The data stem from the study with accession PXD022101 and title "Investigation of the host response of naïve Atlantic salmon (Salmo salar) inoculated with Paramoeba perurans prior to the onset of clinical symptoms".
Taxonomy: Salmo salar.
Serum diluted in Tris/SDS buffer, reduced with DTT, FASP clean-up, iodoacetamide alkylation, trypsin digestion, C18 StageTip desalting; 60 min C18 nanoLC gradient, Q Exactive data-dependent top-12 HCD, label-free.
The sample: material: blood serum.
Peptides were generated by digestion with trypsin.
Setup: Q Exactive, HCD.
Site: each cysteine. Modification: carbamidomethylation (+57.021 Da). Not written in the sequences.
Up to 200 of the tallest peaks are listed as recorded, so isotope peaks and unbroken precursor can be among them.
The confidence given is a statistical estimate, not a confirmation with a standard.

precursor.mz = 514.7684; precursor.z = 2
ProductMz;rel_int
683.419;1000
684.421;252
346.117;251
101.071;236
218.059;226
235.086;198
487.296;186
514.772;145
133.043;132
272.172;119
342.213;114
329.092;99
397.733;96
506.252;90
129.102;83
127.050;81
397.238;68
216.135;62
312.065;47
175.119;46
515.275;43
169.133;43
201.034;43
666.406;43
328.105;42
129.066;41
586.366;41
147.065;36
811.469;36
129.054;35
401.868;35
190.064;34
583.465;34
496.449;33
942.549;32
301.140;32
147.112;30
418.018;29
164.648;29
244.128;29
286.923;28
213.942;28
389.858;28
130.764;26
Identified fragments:
- y1 +R, 175.12
- y2 +P, 272.17
- y4 +SK, 487.30
- y5 +V, 586.37
- y6 +P, 683.42
- y6^2, 342.21
- b2 +CG, 218.06
- b3 +Q, 346.12
- y7-H2O^2, 397.24
- y7-NH3^2, 397.73
- b3-H2O, 328.11
- b3-NH3, 329.09
- a1, 133.04
- a2, 190.06
- precursor-NH3^2, 506.25
- precursor^2, 514.77
- int SK, 216.14
- Imm-Q, 101.07
- precursor^2+i, 515.28
- y6+i, 684.42
Peptide call: CGQPVSKPR, probability 0.99
Formula: C42H73N15O13S
Monoisotopic mass: 1027.5233 Da
Mass error: -1.0 ppm
Bonds covered: 6 of 8
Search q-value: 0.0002
Taxon: Salmo salar
Neutral mass: 1027.522 Da
Residues the ladder does not order: C1-G2, S6-K7